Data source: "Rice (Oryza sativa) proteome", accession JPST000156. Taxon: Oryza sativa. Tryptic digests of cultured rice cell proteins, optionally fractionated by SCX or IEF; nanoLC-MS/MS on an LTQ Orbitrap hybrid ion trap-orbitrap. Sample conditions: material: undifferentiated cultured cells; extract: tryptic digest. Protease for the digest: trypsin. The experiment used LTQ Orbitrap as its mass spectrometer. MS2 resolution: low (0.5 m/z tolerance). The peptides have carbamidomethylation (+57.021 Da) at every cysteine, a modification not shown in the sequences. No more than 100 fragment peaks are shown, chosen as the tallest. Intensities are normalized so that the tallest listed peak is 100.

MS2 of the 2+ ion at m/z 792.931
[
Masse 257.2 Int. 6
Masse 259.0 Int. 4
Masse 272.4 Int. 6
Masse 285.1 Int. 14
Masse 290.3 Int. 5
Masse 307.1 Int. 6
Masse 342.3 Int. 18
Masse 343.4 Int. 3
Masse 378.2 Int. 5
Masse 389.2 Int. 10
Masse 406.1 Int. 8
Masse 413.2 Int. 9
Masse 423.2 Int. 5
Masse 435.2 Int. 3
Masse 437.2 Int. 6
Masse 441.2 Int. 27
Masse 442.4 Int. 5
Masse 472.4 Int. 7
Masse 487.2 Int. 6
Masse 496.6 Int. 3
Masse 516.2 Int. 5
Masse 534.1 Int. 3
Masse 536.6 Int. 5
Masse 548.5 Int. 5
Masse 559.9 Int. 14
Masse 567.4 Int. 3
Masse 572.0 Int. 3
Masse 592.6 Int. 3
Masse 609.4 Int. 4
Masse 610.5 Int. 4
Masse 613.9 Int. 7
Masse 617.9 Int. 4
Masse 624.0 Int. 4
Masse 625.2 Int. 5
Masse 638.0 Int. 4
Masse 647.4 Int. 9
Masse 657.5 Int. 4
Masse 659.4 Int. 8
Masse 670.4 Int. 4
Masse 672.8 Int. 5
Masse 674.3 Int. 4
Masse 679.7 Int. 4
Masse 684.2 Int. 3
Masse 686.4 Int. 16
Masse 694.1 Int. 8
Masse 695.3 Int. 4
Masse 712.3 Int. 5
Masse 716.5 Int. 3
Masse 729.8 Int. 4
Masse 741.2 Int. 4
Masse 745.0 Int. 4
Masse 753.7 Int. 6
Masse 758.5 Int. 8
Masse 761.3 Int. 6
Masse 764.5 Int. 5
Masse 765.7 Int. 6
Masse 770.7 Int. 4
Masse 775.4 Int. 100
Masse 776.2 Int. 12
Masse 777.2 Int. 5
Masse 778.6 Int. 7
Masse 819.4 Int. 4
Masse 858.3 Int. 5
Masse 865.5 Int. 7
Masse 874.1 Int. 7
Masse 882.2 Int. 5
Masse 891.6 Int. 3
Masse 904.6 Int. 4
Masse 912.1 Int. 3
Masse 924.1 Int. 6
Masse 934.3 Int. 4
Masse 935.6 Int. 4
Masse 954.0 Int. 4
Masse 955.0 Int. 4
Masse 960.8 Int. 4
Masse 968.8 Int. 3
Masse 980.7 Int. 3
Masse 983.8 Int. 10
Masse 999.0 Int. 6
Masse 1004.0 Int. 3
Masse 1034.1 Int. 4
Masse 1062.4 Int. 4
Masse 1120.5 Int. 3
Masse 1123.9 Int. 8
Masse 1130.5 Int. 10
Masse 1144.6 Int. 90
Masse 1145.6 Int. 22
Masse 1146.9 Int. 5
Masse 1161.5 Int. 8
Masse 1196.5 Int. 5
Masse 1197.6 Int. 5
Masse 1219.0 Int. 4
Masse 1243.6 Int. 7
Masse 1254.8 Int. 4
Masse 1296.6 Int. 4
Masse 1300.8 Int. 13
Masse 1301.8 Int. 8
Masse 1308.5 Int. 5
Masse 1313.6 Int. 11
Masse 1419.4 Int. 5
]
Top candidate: FHGVPLDVLAFVDR - secure
PTMs: none | Chemical formula: C75H113N19O19 | Share of listed intensity explained: 31% | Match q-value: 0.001 | Neutral mass: 1583.847 Da | Residues whose order the peaks leave open: F1-H2, P5-D7, L9-F11, D13-R14
Assignments:
* 1144.6 = y10
* 441.2 = b4
* 1145.6 = y10 13C
* 342.3 = b3
* 285.1 = b2
* 1300.8 = y12
* 389.2 = y3
* 413.2 = a4
* 1301.8 = y12 13C
* 865.5 = b8
* 1243.6 = y11
* 257.2 = a2
* 442.4 = b4 13C
* 423.2 = b4-H2O
* 290.3 = y2
* 819.4 = y7